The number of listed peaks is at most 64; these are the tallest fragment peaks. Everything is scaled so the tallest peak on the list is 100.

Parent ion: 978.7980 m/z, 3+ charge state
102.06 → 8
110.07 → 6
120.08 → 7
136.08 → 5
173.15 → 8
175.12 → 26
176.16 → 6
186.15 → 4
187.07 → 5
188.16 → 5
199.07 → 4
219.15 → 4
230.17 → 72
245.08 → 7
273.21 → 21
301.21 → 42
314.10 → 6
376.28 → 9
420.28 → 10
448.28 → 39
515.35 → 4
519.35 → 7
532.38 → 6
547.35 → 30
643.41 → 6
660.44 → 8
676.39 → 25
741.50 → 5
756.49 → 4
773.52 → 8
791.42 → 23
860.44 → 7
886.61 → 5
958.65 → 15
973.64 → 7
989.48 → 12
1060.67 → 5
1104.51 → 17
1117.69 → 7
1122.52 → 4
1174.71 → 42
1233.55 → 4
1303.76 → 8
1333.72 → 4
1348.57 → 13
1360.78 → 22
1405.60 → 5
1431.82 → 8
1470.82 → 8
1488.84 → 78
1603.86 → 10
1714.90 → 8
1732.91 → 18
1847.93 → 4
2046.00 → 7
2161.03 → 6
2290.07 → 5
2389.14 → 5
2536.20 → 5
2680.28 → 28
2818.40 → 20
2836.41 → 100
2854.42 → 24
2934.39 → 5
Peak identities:
175.12	y1 +R
532.38	y2 +K(+229.16)
660.44	y3 +Q
773.52	y4 +L
886.61	y5 +L
973.64	y6 +S
1060.67	y7 +S
1117.69	y8 +G
1174.71	y9 +G
1303.76	y10 +E
1360.78	y11 +G
1431.82	y12 +A
1488.84	y13 +G
1603.86	y14 +D
1732.91	y15 +E
1847.93	y16 +D
301.21	b1 +(+229.16)-A
448.28	b2 +F
547.35	b3 +V
676.39	b4 +E
791.42	b5 +D
515.35	y2-NH3
643.41	y3-NH3
756.49	y4-NH3
1470.82	y13-H2O
1714.90	y15-H2O
2046.00	y18-H3PO4
2161.03	y19-H3PO4
2290.07	y20-H3PO4
2389.14	y21-H3PO4
2536.20	y22-H3PO4
860.44	b6-H3PO4
989.48	b7-H3PO4
1104.51	b8-H3PO4
1233.55	b9-H3PO4
1348.57	b10-H3PO4
1405.60	b11-H3PO4
273.21	a1
420.28	a2
519.35	a3
2934.39	precursor
187.07	internal GE
245.08	internal ED
102.06	imm. E
120.08	imm. F
230.17	intact tag
Likeliest peptide: (+229.16)-AFVEDS(+79.97)EDEDGAGEGGSSLLQK(+229.16)R
Match probability: 99%
Modified residues: a TMT 6/10/11-plex tag on the N-terminus, phosphorylation on S6 and a TMT 6/10/11-plex tag on K22; Elemental formula: C114[13C]8H195N30[15N]2O49P; Matched intensity: 72%; Taxon: Homo sapiens; Observed mass: 2933.372 Da; Order not fixed by the main ion series: S6-E7

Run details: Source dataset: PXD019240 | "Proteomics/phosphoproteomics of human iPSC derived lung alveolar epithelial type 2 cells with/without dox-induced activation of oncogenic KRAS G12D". The material is from Homo sapiens. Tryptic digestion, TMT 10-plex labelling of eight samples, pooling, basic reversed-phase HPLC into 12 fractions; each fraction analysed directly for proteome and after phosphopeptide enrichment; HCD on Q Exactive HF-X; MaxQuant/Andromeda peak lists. The sample: strain: iPSC line with NKX2-1 GFP and SFTPC tdTomato reporters; material: iPSC-derived alveolar epithelial type 2 cells; genotype: doxycycline-inducible KRAS G12D in AAVS1; extract: phosphopeptide enrichment; tmt mix: doxycycline vs vehicle. Enzymatic digestion was performed using trypsin. Instrument used: Q Exactive HF-X. Charge deconvolution was applied to those fragments whose charge was readable.